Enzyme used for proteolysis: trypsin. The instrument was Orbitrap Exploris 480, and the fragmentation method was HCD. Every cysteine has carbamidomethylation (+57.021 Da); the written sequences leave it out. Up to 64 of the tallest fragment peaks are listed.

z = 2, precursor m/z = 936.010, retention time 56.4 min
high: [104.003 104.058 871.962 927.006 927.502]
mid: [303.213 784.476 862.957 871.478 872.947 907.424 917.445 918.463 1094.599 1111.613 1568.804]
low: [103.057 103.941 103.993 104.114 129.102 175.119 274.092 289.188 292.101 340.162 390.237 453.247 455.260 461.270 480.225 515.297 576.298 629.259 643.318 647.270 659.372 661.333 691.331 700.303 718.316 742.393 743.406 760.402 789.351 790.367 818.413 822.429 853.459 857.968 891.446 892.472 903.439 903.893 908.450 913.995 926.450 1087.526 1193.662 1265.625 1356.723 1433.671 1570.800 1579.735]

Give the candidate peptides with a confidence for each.
VGGATFQVPTEIRPDRK
Estimated confidence: 0.99
Not ruled out: none close

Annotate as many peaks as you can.
303.213 = y2; 515.297 = y4; 784.476 = y6; 1111.613 = y9; 743.406 = y12++; 857.968 = y15++; 661.333 = b7; 760.402 = b8; 1087.526 = b11; 1356.723 = b13; 1568.804 = b15; 862.957 = b16++; 1094.599 = y9-NH3; 1193.662 = y10-NH3; 643.318 = b7-H2O; 742.393 = b8-H2O; 129.102 = a2; 927.006 = precursor-H2O++; 927.502 = precursor-NH3++

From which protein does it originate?
Small ribosomal subunit protein uS7 (rpsG, Q8A473, Bacteroides thetaiotaomicron), residues 82 to 98; the same sequence is also encoded elsewhere (other genes: 3).

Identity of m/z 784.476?
m/z 784.476 is due to y6, that is, the last 6 residues (IRPDRK), charge 1+.

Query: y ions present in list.
y2, y4, y6, y9, y12 and y15.

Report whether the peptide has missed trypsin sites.
1 skipped, after R16.